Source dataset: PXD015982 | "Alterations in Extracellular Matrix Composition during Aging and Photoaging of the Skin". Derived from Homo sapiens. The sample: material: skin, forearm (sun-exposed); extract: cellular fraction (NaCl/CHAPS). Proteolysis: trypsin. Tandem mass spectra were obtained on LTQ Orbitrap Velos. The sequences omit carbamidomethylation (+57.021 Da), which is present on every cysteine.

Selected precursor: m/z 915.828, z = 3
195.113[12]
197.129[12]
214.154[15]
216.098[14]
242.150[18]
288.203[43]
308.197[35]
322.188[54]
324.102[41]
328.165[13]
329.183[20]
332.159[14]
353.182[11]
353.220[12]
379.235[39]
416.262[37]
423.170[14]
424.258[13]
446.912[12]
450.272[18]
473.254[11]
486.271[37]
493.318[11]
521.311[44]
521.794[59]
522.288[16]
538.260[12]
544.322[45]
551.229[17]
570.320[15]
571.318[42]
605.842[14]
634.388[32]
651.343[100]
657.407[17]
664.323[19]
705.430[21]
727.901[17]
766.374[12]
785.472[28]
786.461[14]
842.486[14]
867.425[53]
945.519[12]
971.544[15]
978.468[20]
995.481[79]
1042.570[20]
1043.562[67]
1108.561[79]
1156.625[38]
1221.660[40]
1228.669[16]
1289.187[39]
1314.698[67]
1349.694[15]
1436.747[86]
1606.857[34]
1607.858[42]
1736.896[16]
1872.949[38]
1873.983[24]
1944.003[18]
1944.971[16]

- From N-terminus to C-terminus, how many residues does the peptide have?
  It contains 26 residues.

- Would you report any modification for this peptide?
  The answer is no.

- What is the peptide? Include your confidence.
  APPPLAAALAHEAVSQLLQTDLSEFR
Confidence: confident, 99%

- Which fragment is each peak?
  [(322.188, "y2"), (538.260, "y4"), (651.343, "y5"), (766.374, "y6"), (867.425, "y7"), (995.481, "y8"), (1108.561, "y9"), (1221.660, "y10"), (1349.694, "y11"), (1436.747, "y12"), (1606.857, "y14"), (1872.949, "y16"), (1944.003, "y17"), (1289.187, "y24^2"), (570.320, "b12^2"), (605.842, "b13^2"), (978.468, "y8-17"), (308.197, "int PPL"), (329.183, "int SQL"), (353.220, "int PLAA"), (379.235, "int PPLA"), (424.258, "int PLAAA"), (450.272, "int PPLAA"), (521.311, "int PPLAAA"), (1607.858, "y14 isotope")]

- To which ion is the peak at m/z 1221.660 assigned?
  It is y10 at m/z 1221.660: the last 10 residues (LLQTDLSEFR), charge 1+.